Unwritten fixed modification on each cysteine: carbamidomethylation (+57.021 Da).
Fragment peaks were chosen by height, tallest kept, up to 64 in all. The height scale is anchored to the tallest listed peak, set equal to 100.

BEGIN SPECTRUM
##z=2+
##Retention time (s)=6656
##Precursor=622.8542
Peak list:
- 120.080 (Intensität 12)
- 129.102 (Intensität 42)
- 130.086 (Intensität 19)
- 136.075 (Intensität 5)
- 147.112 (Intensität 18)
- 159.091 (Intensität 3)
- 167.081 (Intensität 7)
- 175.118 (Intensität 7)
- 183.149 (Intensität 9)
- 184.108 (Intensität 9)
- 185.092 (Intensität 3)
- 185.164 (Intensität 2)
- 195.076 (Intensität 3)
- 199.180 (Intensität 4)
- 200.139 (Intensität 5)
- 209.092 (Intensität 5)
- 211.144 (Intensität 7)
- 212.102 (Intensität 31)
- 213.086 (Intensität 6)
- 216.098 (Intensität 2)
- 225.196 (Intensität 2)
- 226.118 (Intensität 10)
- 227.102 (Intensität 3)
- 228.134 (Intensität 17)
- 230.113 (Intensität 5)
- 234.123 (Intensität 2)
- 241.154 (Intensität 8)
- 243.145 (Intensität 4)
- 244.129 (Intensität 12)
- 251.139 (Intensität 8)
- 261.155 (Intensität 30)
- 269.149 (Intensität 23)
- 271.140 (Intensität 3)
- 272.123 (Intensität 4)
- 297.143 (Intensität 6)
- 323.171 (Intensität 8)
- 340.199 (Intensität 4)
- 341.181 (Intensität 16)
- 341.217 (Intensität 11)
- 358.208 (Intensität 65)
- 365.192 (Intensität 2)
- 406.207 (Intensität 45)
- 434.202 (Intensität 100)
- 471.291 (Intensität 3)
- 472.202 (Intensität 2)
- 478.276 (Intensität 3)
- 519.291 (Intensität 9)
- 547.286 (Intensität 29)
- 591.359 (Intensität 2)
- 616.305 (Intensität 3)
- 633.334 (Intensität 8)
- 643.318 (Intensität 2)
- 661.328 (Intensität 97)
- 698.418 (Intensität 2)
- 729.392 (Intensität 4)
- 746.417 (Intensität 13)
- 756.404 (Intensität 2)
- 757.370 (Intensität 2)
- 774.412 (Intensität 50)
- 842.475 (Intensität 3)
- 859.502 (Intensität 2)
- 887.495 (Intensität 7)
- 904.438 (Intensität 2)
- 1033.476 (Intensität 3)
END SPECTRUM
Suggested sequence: AKSALEVVWNK
Conf.: 0.95
PTMs: none; Explained intensity: 33%; Bond coverage: 5 of 10; Source protein: Protein unc-13 homolog C (UNC13C, Q8NB66); Taxon: Homo sapiens; Precursor neutral mass: 1243.694 Da; Order not fixed by the main ion series: A1-K2, S3-A4, E6-W9
Peak identities:
- y1-H2O, 129.10
- y1-NH3, 130.09
- y1, 147.11
- W immonium, 159.09
- b2, 200.14
- y2-H2O, 243.15
- y2-NH3, 244.13
- y2, 261.16
- b4-H2O, 340.20
- b4-NH3, 341.18
- b4, 358.21
- b5, 471.29
- y6-H2O, 756.40
- y6, 774.41
- y7, 887.50

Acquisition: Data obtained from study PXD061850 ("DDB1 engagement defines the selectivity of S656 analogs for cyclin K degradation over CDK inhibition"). Organism of origin: Homo sapiens. The sample: strain: OCI-AML5; material: cells. Protease for the digest: trypsin. Note that the data were acquired on Q Exactive HF with HCD fragmentation.